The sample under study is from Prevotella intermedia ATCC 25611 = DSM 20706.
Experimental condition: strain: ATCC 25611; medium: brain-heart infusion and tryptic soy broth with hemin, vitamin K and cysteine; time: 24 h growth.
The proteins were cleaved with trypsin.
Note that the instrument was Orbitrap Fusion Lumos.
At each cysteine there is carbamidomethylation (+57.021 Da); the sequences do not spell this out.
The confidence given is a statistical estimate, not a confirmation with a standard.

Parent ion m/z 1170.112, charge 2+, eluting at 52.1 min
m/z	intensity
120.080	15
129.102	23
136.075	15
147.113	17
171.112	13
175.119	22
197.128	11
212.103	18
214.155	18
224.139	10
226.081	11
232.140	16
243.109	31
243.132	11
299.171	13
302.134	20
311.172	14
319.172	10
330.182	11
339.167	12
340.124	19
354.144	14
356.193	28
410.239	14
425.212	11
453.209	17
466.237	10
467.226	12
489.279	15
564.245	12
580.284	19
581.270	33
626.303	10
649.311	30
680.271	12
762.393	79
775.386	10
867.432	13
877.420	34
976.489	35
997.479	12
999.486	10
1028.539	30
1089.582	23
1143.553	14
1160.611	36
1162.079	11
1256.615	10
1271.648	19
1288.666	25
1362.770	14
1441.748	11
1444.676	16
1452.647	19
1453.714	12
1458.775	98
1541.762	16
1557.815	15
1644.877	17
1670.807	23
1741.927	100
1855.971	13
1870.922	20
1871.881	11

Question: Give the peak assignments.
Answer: 1741.93 (y17) | 1458.78 (y14) | 762.39 (y7) | 1160.61 (y11) | 976.49 (y9) | 877.42 (y8) | 581.27 (b5-NH3) | 243.11 (NQ internal) | 649.31 (y6) | 356.19 (b3) | 1288.67 (y12) | 1089.58 (y10) | 175.12 (y1) | 1271.65 (y12-NH3) | 580.28 (b5-H2O) | 214.16 (a2) | 212.10 (NP internal) | 1644.88 (y16) | 232.14 (y2) | 489.28 (y5) | 1855.97 (y18) | 299.17 (GLQ internal) | 171.11 (GL internal) | 339.17 (b3-NH3) | 467.23 (b4-NH3) | 1441.75 (y14-NH3) | 466.24 (b4-H2O) | 319.17 (y3) | 224.14 (b2-H2O)

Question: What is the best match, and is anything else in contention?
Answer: QLNQNPSVGLQAIVDICGLSGR [firm]

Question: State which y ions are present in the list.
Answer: y1, y2, y3, y5, y6, y7, y8, y9, y10, y11, y12, y14, y16, y17 and y18.

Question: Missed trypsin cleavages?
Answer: None.